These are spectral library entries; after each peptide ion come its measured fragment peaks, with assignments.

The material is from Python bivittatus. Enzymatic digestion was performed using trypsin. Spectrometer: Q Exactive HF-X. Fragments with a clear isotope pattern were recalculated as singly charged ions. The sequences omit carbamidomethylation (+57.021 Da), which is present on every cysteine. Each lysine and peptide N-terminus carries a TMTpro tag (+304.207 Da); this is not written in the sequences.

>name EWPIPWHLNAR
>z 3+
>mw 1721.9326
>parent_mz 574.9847
| M/Z | RelativeIntensity | Ion |
| ---: | ---: | ---: |
| 110.072 | 24 | immonium H |
| 120.081 | 4 |  |
| 125.071 | 5 |  |
| 159.092 | 13 | immonium W |
| 175.119 | 8 | y1 |
| 183.149 | 5 |  |
| 230.170 | 3 |  |
| 251.150 | 4 | int. HL |
| 256.145 | 10 | int. WP-CO |
| 284.140 | 6 | int. WP |
| 305.215 | 4 | intact tag |
| 323.225 | 9 |  |
| 324.146 | 3 | int. WH |
| 360.199 | 5 | y3 |
| 406.262 | 3 | a1 |
| 421.198 | 6 | int. PWH |
| 434.257 | 40 | b1 |
| 437.231 | 4 | int. WHL |
| 447.241 | 4 | y7++ |
| 451.320 | 5 |  |
| 465.226 | 5 |  |
| 473.283 | 14 | y4 |
| 487.233 | 3 |  |
| 534.283 | 3 | int. IPWH |
| 557.387 | 5 |  |
| 588.331 | 7 |  |
| 592.342 | 15 | a2 |
| 593.315 | 4 | y5-NH3 |
| 610.342 | 34 | y5 |
| 620.336 | 100 | b2 |
| 689.394 | 12 | a3 |
| 717.389 | 9 | b3 |
| 719.361 | 3 | int. PWHLNA |
| 796.421 | 10 | y6 |
| 802.479 | 5 | a4 |
| 830.474 | 12 | b4 |
| 876.445 | 6 | y7-NH3 |
| 893.474 | 35 | y7 |
| 894.477 | 61 |  |
| 1006.556 | 3 | y8 |
Estimated probability: 0.99

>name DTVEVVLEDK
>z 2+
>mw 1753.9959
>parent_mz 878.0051
| M/Z | RelativeIntensity | Ion |
| ---: | ---: | ---: |
| 124.087 | 6 |  |
| 230.170 | 18 |  |
| 233.180 | 6 |  |
| 305.214 | 12 | intact tag |
| 388.288 | 6 |  |
| 404.283 | 3 |  |
| 420.241 | 23 | b1 |
| 451.320 | 40 | y1 |
| 521.289 | 11 | b2 |
| 566.347 | 15 | y2 |
| 592.363 | 5 | a3 |
| 620.358 | 13 | b3 |
| 677.378 | 3 | y3-H2O |
| 695.390 | 15 | y3 |
| 721.406 | 3 | a4 |
| 749.400 | 36 | b4 |
| 788.459 | 4 |  |
| 808.474 | 25 | y4 |
| 820.472 | 4 | a5 |
| 848.469 | 37 | b5 |
| 907.542 | 18 | y5 |
| 947.537 | 35 | b6 |
| 958.531 | 3 |  |
| 975.519 | 4 |  |
| 1006.610 | 9 | y6 |
| 1015.553 | 6 |  |
| 1060.621 | 14 | b7 |
| 1135.653 | 9 | y7 |
| 1189.663 | 9 | b8 |
| 1234.720 | 3 | y8 |
| 1241.715 | 3 |  |
| 1304.692 | 14 | b9 |
| 1335.770 | 7 | y9 |
| 1450.802 | 4 |  |
| 1575.855 | 4 |  |
| 1581.874 | 6 |  |
| 1593.875 | 22 |  |
| 1599.891 | 53 |  |
| 1736.994 | 7 |  |
| 1755.007 | 100 | parent |
Estimated probability: 0.99